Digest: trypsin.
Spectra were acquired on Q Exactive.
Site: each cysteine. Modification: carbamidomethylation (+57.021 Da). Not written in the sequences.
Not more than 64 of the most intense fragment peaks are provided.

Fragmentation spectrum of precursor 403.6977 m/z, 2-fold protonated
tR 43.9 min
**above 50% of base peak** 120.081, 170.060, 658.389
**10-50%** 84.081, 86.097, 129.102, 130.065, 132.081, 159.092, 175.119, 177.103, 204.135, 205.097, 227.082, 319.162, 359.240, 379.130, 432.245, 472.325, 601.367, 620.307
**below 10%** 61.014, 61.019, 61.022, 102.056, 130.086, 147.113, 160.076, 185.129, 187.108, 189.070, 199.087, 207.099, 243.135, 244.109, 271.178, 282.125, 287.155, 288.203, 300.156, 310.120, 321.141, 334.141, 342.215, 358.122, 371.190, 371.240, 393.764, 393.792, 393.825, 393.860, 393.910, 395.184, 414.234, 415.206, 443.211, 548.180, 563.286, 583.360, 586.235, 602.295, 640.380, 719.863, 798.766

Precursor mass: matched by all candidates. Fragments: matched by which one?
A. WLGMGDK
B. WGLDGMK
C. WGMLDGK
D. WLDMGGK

C - WGMLDGK.

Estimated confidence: high, 99%
Peak identities: imm(K-NH3) = 84.081, imm(L/I) = 86.097, y1-H2O = 129.102, y1-NH3 = 130.086, y1 = 147.113, imm(W) = 159.092, y2-NH3 = 187.108, y2 = 204.135, b2 = 244.109, y3 = 319.162, precursor-NH3++ = 395.184, y4-H2O = 414.234, y4 = 432.245, y5 = 563.286, y6-H2O = 602.295, y6 = 620.307
Likely also present: FGELALR, charge 2, m/z 403.23; its peaks: y1 = 175.119, b2 = 205.097, y2 = 288.203, b3 = 334.141, y3 = 359.240, y4 = 472.325, y5 = 601.367, y6 = 658.389